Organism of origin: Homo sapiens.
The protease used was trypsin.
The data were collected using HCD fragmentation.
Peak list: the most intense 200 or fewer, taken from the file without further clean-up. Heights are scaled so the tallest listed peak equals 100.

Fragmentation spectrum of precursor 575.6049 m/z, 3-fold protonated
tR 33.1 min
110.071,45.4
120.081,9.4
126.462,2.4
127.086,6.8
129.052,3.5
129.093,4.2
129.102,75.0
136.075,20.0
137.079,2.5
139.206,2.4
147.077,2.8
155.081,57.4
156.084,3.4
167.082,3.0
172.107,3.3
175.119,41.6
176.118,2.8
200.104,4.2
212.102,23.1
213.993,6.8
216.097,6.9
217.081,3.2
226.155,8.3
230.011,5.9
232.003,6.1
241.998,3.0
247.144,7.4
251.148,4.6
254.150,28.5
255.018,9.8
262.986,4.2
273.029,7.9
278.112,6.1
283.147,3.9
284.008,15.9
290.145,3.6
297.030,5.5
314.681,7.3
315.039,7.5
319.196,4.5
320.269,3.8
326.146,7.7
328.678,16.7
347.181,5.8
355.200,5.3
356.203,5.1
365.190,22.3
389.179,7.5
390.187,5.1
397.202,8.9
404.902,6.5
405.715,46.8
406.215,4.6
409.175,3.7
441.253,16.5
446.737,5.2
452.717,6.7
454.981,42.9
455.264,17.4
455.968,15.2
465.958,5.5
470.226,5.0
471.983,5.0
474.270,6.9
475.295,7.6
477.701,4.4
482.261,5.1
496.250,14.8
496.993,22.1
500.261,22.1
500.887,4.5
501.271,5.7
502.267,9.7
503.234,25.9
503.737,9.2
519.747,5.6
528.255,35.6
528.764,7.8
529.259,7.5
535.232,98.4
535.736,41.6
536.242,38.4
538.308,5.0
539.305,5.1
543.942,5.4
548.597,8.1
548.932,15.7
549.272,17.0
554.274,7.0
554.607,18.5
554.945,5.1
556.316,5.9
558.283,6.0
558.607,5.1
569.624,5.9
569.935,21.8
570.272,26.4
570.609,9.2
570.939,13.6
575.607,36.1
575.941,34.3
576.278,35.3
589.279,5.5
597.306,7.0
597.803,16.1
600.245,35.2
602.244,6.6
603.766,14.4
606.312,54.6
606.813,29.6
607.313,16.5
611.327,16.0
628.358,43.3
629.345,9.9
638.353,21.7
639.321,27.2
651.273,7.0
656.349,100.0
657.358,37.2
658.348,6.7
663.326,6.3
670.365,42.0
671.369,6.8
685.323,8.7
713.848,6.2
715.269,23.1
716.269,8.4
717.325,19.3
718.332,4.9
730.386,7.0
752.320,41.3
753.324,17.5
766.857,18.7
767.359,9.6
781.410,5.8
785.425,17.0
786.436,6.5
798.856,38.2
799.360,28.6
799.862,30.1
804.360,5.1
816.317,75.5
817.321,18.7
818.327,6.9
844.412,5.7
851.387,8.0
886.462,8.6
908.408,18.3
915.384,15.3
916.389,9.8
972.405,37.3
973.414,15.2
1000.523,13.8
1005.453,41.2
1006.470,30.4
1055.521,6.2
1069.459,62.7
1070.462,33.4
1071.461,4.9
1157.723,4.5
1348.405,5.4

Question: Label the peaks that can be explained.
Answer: y1 = 175.119 | y2 = 290.145 | y4 = 600.245 | y5 = 715.269 | y6 = 816.317 | y7 = 915.384 | y8 = 972.405 | y9 = 1069.459 | y9^2+ = 535.232 | y10^2+ = 603.766 | y12^2+ = 717.325 | y13^2+ = 798.856 | b5 = 656.349 | b5^2+ = 328.678 | b7^2+ = 405.715 | y4-CH4SO = 536.242 | y5-CH4SO = 651.273 | y6-CH4SO = 752.320 | y7-CH4SO = 851.387 | y8-CH4SO = 908.408 | y8-H2O^2+ = 477.701 | y9-CH4SO = 1005.453 | y9-CH4SO^2+ = 503.234 | y12-CH4SO^2+ = 685.323 | y13-CH4SO^2+ = 766.857 | b3-NH3 = 389.179 | b4-NH3 = 502.267 | b5-NH3 = 639.321 | b7-NH3^2+ = 397.202 | b8-NH3^2+ = 446.737 | a5 = 628.358 | p-CH4SO^3+ = 554.274 | p-NH3^3+ = 569.935 | p^3+ = 575.607 | int. PG-CO = 127.086 | int. PG = 155.081 | int. TD = 217.081 | int. LH = 251.148 | int. PGV = 254.150 | int. YN = 278.112 | int. NLH = 365.190 | int. PGVTD = 470.226 | int. YNLH = 528.255 | Imm-H = 110.071 | Imm-Y = 136.075 | Imm-Y M+1 = 137.079 | int. PG M+1 = 156.084 | b7^2+ M+1 = 406.215 | y9-CH4SO^2+ M+1 = 503.737 | int. YNLH M+1 = 529.259 | y9^2+ M+1 = 535.736 | p-NH3^3+ M+1 = 570.272 | p-NH3^3+ M+2 = 570.609 | p-NH3^3+ M+3 = 570.939 | p^3+ M+1 = 575.941 | p^3+ M+2 = 576.278 | b5 M+1 = 657.358 | y5 M+1 = 716.269 | y6-CH4SO M+1 = 753.324 | y13-CH4SO^2+ M+1 = 767.359 | y13^2+ M+1 = 799.360 | y13^2+ M+2 = 799.862 | y6 M+1 = 817.321 | y6 M+2 = 818.327 | y7 M+1 = 916.389 | y8 M+1 = 973.414 | y9 M+1 = 1070.462 | y9 M+2 = 1071.461

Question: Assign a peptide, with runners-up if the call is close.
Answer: KYNLHPGVTDYM[Oxidation]DR (high)

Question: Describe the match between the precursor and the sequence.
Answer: With a calculated m/z of 575.6069, the error comes to -3.4 ppm.

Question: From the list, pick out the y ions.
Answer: y1, y2, y4, y5, y6, y7, y8, y9, y10, y12 and y13.

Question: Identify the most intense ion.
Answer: The signal at m/z 656.349 corresponds to b5, namely the first 5 residues (KYNLH), charge 1+.

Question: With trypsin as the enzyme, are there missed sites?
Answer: 1 in total, after K1.